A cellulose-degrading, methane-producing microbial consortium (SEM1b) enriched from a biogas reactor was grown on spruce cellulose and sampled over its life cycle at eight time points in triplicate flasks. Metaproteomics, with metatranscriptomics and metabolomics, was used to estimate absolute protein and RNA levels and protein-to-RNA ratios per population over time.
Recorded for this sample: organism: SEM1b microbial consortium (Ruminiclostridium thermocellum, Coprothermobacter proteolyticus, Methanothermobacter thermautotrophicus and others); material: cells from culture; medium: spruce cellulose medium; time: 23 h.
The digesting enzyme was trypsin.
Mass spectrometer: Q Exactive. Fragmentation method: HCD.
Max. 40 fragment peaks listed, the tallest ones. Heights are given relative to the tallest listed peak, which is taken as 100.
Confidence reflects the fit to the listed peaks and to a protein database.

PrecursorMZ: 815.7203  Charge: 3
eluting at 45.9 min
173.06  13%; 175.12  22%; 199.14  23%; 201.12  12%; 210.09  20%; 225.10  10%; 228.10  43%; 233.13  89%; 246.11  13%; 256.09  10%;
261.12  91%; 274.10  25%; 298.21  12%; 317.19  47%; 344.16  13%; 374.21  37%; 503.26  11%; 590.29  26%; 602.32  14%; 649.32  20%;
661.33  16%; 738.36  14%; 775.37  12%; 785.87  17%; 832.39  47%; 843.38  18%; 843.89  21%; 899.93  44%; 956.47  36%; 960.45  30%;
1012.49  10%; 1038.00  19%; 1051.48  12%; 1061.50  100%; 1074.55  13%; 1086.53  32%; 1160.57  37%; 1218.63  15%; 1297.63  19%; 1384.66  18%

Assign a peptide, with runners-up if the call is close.
DGTPYILDWSHVTQGNASADAAR
Confidence: very high

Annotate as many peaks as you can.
{"173.06": "b2", "175.12": "y1", "201.12": "internal-VT", "225.10": "internal-SH", "233.13": "internal-PY-28", "246.11": "a3", "256.09": "b3-18", "261.12": "internal-PY", "274.10": "b3", "317.19": "y3", "374.21": "internal-PYI", "503.26": "y5", "590.29": "y6", "602.32": "internal-PYILD", "649.32": "y13^2+", "661.33": "y7", "775.37": "y8", "785.87": "y15^2+", "832.39": "y9", "843.38": "y16^2+", "843.89": "y16^2+ 13C", "899.93": "y17^2+", "956.47": "y18^2+", "960.45": "y10", "1038.00": "y19^2+", "1061.50": "b9", "1086.53": "y20^2+", "1160.57": "y12", "1297.63": "y13", "1384.66": "b12"}

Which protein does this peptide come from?
Aminoglycoside phosphotransferase (Cthe_0424, A3DCI3, Acetivibrio thermocellus), residues 162 to 184.

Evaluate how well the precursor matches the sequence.
By calculation the m/z is 815.7192, which means an error of +1.4 ppm.

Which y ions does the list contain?
y1, y3, y5, y6, y7, y8, y9, y10, y12, y13, y15, y16, y17, y18, y19 and y20.

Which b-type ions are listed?
b2, b3, b9 and b12.